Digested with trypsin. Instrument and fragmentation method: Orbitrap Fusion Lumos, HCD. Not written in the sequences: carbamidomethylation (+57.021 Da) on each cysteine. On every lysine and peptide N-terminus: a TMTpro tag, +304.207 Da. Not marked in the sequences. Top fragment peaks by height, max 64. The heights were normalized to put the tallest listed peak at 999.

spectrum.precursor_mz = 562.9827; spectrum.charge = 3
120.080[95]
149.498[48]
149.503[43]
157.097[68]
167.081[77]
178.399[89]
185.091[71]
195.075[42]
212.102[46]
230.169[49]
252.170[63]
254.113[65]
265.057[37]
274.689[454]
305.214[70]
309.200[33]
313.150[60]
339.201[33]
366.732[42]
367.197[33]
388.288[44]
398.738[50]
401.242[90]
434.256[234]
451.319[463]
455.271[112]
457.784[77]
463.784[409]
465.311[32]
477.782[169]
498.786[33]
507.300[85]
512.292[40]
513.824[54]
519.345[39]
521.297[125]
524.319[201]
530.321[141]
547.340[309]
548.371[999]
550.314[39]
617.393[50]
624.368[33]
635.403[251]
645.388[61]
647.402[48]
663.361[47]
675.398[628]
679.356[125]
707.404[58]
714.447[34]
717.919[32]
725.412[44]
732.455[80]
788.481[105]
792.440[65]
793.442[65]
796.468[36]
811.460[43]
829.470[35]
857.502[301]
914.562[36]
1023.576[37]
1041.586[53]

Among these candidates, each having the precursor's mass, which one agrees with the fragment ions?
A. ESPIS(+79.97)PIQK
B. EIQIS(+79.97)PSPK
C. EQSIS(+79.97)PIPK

B fits best. Count the b and y ions that match: 3 for A, 10 for B and 4 for C.

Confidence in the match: 99%
Interpreted peaks: 548.371 -> y(2); 675.398 -> b(3); 451.319 -> y(1); 274.689 -> y(2)++; 547.340 -> b(2); 857.502 -> b(5)-H3PO4; 635.403 -> y(3); 434.256 -> b(1); 530.321 -> precursor-H3PO4+++; 788.481 -> b(4); 401.242 -> y(5)-H3PO4++; 732.455 -> y(4); 167.081 -> internal PS-H2O; 457.784 -> y(6)-H3PO4++; 185.091 -> internal PS; 305.214 -> cleaved tag; 157.097 -> internal PS-CO; 1041.586 -> b(7)-H3PO4; 617.393 -> y(3)-H2O; 647.402 -> a(3); 366.732 -> y(4)++; 519.345 -> a(2); 265.057 -> internal S(+79.97)P; 914.562 -> y(6)-H3PO4; 714.447 -> y(4)-H2O; 309.200 -> y(3)-H2O++